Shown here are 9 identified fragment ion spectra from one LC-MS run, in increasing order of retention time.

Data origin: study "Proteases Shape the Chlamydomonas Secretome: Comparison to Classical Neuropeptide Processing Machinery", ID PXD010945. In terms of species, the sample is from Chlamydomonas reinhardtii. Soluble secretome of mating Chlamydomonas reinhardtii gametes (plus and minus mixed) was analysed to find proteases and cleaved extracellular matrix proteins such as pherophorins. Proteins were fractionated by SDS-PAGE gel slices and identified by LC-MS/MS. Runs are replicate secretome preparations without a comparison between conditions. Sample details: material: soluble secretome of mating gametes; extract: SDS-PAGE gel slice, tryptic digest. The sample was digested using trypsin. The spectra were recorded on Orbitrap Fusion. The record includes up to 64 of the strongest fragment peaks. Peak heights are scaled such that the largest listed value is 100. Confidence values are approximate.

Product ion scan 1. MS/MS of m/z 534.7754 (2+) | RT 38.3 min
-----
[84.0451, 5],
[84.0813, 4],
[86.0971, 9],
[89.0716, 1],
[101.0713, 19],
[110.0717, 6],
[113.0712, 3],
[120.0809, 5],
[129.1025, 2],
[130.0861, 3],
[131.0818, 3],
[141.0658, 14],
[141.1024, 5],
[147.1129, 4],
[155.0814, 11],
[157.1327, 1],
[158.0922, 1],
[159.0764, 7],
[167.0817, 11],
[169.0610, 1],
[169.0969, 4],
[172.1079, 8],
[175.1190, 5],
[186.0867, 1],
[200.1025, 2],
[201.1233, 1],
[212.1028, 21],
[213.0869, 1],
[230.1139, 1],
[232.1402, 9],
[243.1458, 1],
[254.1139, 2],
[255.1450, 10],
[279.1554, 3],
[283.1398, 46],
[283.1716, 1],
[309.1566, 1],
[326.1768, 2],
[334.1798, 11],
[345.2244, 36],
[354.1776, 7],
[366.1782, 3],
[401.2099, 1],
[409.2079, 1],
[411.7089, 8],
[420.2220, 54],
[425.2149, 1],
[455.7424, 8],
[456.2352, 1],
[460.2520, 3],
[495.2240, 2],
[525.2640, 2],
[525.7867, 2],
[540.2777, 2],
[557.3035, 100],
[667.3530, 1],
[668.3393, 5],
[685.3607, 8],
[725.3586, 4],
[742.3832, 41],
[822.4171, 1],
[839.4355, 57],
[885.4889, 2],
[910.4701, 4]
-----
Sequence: ASAPGQPDIGR
How sure: very high, 99%
Lower-ranked matches: nothing close
Elemental formula: C44H73N15O16
Share of listed intensity explained: 87%
Precursor neutral mass: 1067.536 Da
Explained peaks:
Q-NH3 immonium: 84.0451
L/I immonium: 86.0971
Q immonium: 101.0713
a2: 131.0818
b2-H2O: 141.0658
internal AP-CO: 141.1024
internal PG: 155.0814
y1-NH3: 158.0922
b2: 159.0764
internal AP: 169.0969
y1: 175.1190
internal GQ: 186.0867
b3-H2O: 212.1028
internal PD: 213.0869
b3: 230.1139
y2: 232.1402
y5^2: 279.1554
internal PGQ: 283.1398
b4-H2O: 309.1566
y6-H2O^2: 334.1798
y3: 345.2244
internal APGQ: 354.1776
b5-H2O: 366.1782
y8-NH3^2: 411.7089
y8^2: 420.2220
y9^2: 455.7424
y4: 460.2520
b6-NH3: 495.2240
y5-NH3: 540.2777
y5: 557.3035
y6-H2O: 667.3530
y6-NH3: 668.3393
y6: 685.3607
y7-NH3: 725.3586
y7: 742.3832
y8-NH3: 822.4171
y8: 839.4355
y9: 910.4701

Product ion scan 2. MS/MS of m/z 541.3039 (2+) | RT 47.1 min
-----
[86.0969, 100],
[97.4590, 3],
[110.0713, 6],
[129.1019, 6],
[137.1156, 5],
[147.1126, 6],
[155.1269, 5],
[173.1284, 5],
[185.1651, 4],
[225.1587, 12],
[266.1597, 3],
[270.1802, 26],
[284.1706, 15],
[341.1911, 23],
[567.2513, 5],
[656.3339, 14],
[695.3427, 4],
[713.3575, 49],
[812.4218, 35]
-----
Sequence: VGIVGGSDLHK
How sure: very high, 99%
Lower-ranked matches: nothing close
Elemental formula: C47H80N14O15
Share of listed intensity explained: 81%
Precursor neutral mass: 1080.593 Da
Explained peaks:
L/I immonium: 86.0969
H immonium: 110.0713
a2: 129.1019
y1: 147.1126
y2-H2O: 266.1597
b3: 270.1802
y2: 284.1706
y6: 656.3339
y7-H2O: 695.3427
y7: 713.3575
y8: 812.4218

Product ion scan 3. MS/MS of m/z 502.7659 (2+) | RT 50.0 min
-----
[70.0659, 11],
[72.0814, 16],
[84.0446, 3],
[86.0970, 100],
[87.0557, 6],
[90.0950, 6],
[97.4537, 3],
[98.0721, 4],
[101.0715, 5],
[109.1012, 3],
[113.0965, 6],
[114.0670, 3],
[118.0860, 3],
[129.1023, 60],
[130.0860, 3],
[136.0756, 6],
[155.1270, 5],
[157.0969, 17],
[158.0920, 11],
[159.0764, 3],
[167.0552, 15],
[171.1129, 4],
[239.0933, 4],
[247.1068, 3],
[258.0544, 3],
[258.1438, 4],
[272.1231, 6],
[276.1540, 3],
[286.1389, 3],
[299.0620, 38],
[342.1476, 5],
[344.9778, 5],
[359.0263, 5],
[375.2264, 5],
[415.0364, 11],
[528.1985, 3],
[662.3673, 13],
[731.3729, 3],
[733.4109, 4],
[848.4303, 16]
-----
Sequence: GVDASSIVEK
How sure: very high, 99%
Lower-ranked matches: nothing close
Elemental formula: C42H73N11O17
Share of listed intensity explained: 60%
Precursor neutral mass: 1003.517 Da
Explained peaks:
V immonium: 72.0814
E-H2O immonium: 84.0446
L/I immonium: 86.0970
a2: 129.1023
y1-NH3: 130.0860
b2: 157.0969
internal AS: 159.0764
y2-H2O: 258.1438
b3: 272.1231
y2: 276.1540
internal VDA: 286.1389
y3: 375.2264
y6: 662.3673
y7: 733.4109
y8: 848.4303

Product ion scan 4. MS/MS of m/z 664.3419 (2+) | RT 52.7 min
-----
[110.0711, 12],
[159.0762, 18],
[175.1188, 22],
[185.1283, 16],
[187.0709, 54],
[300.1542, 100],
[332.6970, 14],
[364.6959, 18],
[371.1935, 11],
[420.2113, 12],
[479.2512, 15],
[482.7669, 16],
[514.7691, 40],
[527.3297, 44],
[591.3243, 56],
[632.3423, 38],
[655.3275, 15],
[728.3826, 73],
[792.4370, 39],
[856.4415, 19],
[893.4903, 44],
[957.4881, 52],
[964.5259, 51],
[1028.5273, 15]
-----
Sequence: DALATQHGIM(ox)VR
How sure: very high, 99%
Lower-ranked matches: nothing close
Elemental formula: C55H94N18O18S
Share of listed intensity explained: 95%
Precursor neutral mass: 1326.669 Da
Explained peaks:
H immonium: 110.0711
a2: 159.0762
y1: 175.1188
internal AL: 185.1283
b2: 187.0709
b3: 300.1542
y6-CH4SO^2: 332.6970
y6^2: 364.6959
b4: 371.1935
y7-NH3^2: 420.2113
y8^2: 479.2512
y9-CH4SO^2: 482.7669
y9^2: 514.7691
y5-CH4SO: 527.3297
y5: 591.3243
parent-CH4SO^2: 632.3423
parent-H2O^2: 655.3275
y6: 728.3826
y7: 856.4415
y8-CH4SO: 893.4903
y8: 957.4881
y9-CH4SO: 964.5259
y9: 1028.5273

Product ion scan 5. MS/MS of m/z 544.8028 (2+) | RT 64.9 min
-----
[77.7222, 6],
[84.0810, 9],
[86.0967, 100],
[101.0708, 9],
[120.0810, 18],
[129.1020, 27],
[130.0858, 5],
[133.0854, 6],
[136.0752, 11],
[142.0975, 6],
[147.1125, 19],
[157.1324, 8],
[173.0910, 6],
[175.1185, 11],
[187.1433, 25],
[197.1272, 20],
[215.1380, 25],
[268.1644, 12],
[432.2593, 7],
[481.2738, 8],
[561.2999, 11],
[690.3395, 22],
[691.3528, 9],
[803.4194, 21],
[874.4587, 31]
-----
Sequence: LTALEETVGR
How sure: very high, 99%
Lower-ranked matches: nothing close
Elemental formula: C46H81N13O17
Share of listed intensity explained: 67%
Precursor neutral mass: 1087.591 Da
Explained peaks:
L/I immonium: 86.0967
internal TA: 173.0910
y1: 175.1185
a2: 187.1433
b2-H2O: 197.1272
b2: 215.1380
b3-H2O: 268.1644
y4: 432.2593
y5: 561.2999
y6: 690.3395
y7: 803.4194
y8: 874.4587

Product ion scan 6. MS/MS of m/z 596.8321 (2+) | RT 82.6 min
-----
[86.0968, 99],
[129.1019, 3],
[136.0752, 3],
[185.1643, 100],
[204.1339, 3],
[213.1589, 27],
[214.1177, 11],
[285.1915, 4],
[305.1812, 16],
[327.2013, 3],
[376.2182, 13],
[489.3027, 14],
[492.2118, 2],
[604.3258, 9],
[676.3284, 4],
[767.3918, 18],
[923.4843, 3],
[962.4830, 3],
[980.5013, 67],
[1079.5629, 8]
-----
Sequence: IVGGVYDLATGK
How sure: very high, 99%
Lower-ranked matches: nothing close
Elemental formula: C54H89N13O17
Share of listed intensity explained: 98%
Precursor neutral mass: 1191.650 Da
Explained peaks:
L/I immonium: 86.0968
y1-H2O: 129.1019
Y immonium: 136.0752
a2: 185.1643
y2: 204.1339
b2: 213.1589
internal VGG: 214.1177
y3: 305.1812
b4: 327.2013
y4: 376.2182
y5: 489.3027
y6: 604.3258
y7: 767.3918
y9: 923.4843
y10-H2O: 962.4830
y10: 980.5013
y11: 1079.5629

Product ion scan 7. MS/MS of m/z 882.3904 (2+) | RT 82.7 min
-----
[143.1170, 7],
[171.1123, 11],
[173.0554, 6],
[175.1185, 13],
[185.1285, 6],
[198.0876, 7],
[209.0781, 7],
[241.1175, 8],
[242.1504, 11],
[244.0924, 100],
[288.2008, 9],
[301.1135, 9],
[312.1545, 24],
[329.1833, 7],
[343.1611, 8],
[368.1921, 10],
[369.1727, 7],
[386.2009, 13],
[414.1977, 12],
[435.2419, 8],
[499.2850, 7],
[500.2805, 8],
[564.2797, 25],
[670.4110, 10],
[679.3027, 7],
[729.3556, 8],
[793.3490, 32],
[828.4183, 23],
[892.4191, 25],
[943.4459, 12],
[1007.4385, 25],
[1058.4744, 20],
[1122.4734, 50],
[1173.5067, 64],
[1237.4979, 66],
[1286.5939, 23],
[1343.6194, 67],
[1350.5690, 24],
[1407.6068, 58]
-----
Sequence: GDALGLDDDVNDEM(ox)IR
How sure: very high, 99%
Lower-ranked matches: nothing close
Elemental formula: C70H114N20O31S
Share of listed intensity explained: 77%
Precursor neutral mass: 1762.766 Da
Explained peaks:
internal LG-CO: 143.1170
internal LG: 171.1123
b2: 173.0554
y1: 175.1185
internal AL: 185.1285
internal ALG: 242.1504
b3: 244.0924
y2: 288.2008
a5: 386.2009
b5: 414.1977
y3: 435.2419
y4-CH4SO: 500.2805
y4: 564.2797
y5: 679.3027
y6-CH4SO: 729.3556
y6: 793.3490
y7-CH4SO: 828.4183
y7: 892.4191
y8-CH4SO: 943.4459
y8: 1007.4385
y9-CH4SO: 1058.4744
y9: 1122.4734
y10-CH4SO: 1173.5067
y10: 1237.4979
y11: 1350.5690
y12: 1407.6068

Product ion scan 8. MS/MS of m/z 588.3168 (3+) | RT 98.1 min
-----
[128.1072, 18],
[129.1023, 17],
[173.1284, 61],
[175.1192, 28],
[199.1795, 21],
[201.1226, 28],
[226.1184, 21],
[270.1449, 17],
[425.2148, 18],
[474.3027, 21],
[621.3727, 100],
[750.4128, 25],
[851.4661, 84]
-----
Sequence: VTSISPGAAQTEFSLVR
How sure: high, 90%
Lower-ranked matches: nothing close
Elemental formula: C77H127N21O26
Share of listed intensity explained: 88%
Precursor neutral mass: 1761.929 Da
Explained peaks:
a2: 173.1284
y1: 175.1192
b2: 201.1226
internal PGA: 226.1184
b3-H2O: 270.1449
internal PGAAQ: 425.2148
y4: 474.3027
y5: 621.3727
y6: 750.4128
y7: 851.4661

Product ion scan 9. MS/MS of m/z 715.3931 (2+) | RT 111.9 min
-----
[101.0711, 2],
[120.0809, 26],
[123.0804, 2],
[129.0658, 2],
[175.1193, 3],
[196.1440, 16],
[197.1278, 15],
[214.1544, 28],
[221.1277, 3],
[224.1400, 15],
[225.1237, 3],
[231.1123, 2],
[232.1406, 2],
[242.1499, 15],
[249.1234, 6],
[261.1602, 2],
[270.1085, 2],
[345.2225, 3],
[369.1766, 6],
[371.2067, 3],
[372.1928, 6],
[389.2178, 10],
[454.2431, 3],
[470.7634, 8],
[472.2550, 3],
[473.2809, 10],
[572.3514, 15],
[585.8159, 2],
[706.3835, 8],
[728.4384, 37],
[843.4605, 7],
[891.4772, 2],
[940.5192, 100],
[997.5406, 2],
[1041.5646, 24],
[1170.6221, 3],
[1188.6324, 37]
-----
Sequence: QLFTPDGVVGALGR
How sure: very high, 99%
Lower-ranked matches: nothing close
Elemental formula: C64H104N18O19
Share of listed intensity explained: 91%
Precursor neutral mass: 1428.772 Da
Explained peaks:
a1: 101.0711
F immonium: 120.0809
internal GA: 129.0658
y1: 175.1193
a2: 214.1544
internal FT-CO: 221.1277
b2-H2O: 224.1400
b2-NH3: 225.1237
internal FT-H2O: 231.1123
y2: 232.1406
b2: 242.1499
internal FT: 249.1234
internal LF: 261.1602
internal PDG: 270.1085
y3: 345.2225
internal PDGV: 369.1766
b3-H2O: 371.2067
b3-NH3: 372.1928
b3: 389.2178
y10^2: 470.7634
b4-H2O: 472.2550
y5: 473.2809
y6: 572.3514
y12-H2O^2: 585.8159
parent-H2O^2: 706.3835
y8: 728.4384
y9: 843.4605
y10: 940.5192
y11: 1041.5646
y12-H2O: 1170.6221
y12: 1188.6324